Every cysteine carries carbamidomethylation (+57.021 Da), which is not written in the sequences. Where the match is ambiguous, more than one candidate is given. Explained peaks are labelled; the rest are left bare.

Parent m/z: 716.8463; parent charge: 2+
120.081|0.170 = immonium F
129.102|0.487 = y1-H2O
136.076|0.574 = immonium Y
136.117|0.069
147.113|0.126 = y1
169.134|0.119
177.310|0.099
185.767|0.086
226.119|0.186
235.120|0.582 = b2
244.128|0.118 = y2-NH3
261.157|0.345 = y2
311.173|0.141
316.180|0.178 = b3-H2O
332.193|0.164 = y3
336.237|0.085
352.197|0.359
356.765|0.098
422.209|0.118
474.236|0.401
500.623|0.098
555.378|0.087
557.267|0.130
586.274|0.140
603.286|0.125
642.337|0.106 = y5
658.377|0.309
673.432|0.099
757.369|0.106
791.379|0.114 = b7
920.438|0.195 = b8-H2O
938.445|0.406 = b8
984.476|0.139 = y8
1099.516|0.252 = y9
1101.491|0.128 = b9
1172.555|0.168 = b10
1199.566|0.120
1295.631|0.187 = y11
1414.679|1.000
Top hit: HPVDNIDFYANK
How sure: high, 99%
Modified residues: none | Molecular formula: C65H93N17O20 | Monoisotopic mass: 1431.6783 Da | Mass error: -0.2 ppm | Cleavages seen: 9 of 11 | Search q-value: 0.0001 | Protein match: Elongator complex protein 1 (LOC113503364, A0A7E5WLQ1) | Species: Trichoplusia ni

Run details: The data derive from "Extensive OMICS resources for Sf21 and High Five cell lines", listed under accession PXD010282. Species in the dataset: Spodoptera frugiperda and Trichoplusia ni. Recorded for this sample: strain: High Five; material: cells; extract: tryptic peptides, high pH reversed-phase prefractionated; method: MaxQuant Andromeda peak list, HCD FTMS. Proteins were digested with trypsin. Note that fragments of known charge are reported as if singly charged.